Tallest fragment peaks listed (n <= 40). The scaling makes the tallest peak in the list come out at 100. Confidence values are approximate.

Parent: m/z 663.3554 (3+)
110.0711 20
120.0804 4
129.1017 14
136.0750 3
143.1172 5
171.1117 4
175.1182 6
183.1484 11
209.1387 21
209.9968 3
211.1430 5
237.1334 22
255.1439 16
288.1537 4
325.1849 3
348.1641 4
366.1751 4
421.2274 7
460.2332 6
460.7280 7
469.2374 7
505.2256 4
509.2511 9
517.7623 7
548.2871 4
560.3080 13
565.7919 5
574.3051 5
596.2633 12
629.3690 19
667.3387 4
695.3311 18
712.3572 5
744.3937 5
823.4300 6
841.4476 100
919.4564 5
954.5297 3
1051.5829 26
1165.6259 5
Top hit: HVETEVKNPLPDVQNIR
Chance of being right: 0.99
Formula: C86H142N26O28; Calculated monoisotopic mass: 1987.0487 Da; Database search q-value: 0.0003; From protein: Microtubule-associated protein futsch-like (LOC116298974, A0A6P8ICI1); Location: 98-114; Observed mass: 1987.044 Da; Residues whose order the peaks leave open: H1-V2, T4-E5, V13-I16
What each peak is: [(841.4476, "y7"), (1051.5829, "y9"), (237.1334, "b2"), (209.1387, "a2"), (110.0711, "imm H"), (629.3690, "y5"), (695.3311, "b6"), (596.2633, "b5"), (183.1484, "internal PL-28"), (509.2511, "b9-17^2"), (421.2274, "y7^2"), (469.2374, "b8^2"), (517.7623, "b9^2"), (460.7280, "b8-17^2"), (460.2332, "b8-18^2"), (823.4300, "b7"), (175.1182, "y1"), (574.3051, "b10^2"), (565.7919, "b10-17^2"), (744.3937, "y6"), (1165.6259, "y10"), (211.1430, "internal PL"), (919.4564, "b8-18"), (348.1641, "b3-18"), (667.3387, "a6"), (366.1751, "b3"), (325.1849, "internal NPL"), (954.5297, "y8")]

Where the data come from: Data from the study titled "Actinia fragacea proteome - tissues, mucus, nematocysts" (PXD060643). The sample was sourced from Actinia fragacea. Experimental condition: extract: SDT buffer protein extract, trypsin digest. Protein cleavage by trypsin. Mass spectrometer: Q Exactive HF.